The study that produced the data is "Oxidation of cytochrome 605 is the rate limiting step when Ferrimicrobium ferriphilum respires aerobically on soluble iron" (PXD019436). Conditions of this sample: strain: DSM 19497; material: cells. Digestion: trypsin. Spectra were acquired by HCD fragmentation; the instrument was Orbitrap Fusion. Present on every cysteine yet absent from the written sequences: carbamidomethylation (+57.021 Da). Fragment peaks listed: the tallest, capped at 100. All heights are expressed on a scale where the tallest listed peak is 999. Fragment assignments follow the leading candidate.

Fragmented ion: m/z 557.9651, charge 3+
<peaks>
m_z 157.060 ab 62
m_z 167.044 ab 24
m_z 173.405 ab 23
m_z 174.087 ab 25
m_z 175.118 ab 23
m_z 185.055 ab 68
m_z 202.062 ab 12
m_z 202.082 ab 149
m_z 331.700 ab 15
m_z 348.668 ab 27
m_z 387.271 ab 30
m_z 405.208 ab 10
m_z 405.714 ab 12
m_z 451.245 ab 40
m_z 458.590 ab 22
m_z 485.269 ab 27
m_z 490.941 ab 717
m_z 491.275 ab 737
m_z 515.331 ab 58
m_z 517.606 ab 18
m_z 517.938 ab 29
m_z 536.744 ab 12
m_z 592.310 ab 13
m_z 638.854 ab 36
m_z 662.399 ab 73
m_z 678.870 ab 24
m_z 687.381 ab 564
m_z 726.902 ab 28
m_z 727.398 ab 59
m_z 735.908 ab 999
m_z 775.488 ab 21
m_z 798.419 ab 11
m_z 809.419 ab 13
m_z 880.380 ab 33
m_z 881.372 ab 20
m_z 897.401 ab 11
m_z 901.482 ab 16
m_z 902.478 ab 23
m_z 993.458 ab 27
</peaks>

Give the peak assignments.
175.12: y1 +R, 387.27: y3 +VI, 515.33: y4 +Q, 662.40: y5 +F, 331.70: y5(2+), 775.49: y6 +I, 638.85: y10(2+), 687.38: y11(2+) +P, 458.59: y11(3+), 735.91: y12(2+) +P, 490.94: y12(3+), 202.08: b2 +SN, 897.40: b8, 678.87: y11-NH3(2+), 726.90: y12-H2O(2+), 727.40: y12-NH3(2+), 185.06: b2-NH3, 880.38: b8-NH3, 993.46: b9-NH3, 174.09: a2, 491.28: y12(3+) 13C

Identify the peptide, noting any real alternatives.
1. SNPPSREQ(+0.98)IFQVIR: good, 90%